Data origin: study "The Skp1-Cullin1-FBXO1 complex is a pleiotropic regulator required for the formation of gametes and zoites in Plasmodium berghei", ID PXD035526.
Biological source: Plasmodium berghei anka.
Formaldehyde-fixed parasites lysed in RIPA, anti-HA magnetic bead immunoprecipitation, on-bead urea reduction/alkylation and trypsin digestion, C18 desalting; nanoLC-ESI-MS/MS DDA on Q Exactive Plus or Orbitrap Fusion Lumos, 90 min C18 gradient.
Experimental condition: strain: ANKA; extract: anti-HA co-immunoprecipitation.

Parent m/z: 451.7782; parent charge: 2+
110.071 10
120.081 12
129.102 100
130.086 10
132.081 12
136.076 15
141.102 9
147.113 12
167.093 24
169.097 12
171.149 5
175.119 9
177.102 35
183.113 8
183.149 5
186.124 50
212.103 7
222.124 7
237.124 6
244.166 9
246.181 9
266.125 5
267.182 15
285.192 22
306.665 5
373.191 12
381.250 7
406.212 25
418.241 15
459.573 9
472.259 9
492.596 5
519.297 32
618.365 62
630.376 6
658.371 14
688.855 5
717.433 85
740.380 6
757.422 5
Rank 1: GKVVLC[+57.0215]VK
How sure: 0.99
Modified residues: carbamidomethylation on C6; Formula: C40H75N11O10S; Precursor mass error: -0.1 ppm; Share of listed intensity explained: 64%; Measured neutral mass: 901.542 Da; Order not shown by the fragments: G1-K2
Assignments:
110.071 10 none
120.081 12 none
129.102 100 y1-H2O
130.086 10 y1-NH3
132.081 12 none
136.076 15 none
141.102 9 none
147.113 12 y1
167.093 24 none
169.097 12 b2-NH3
171.149 5 none
175.119 9 none
177.102 35 none
183.113 8 none
183.149 5 none
186.124 50 b2
212.103 7 none
222.124 7 none
237.124 6 none
244.166 9 none
246.181 9 y2
266.125 5 none
267.182 15 b3-H2O
285.192 22 b3
306.665 5 none
373.191 12 VLC[+57.0215] internal
381.250 7 none
406.212 25 y3
418.241 15 none
459.573 9 none
472.259 9 VVLC[+57.0215] internal
492.596 5 none
519.297 32 y4
618.365 62 y5
630.376 6 none
658.371 14 none
688.855 5 none
717.433 85 y6
740.380 6 none
757.422 5 none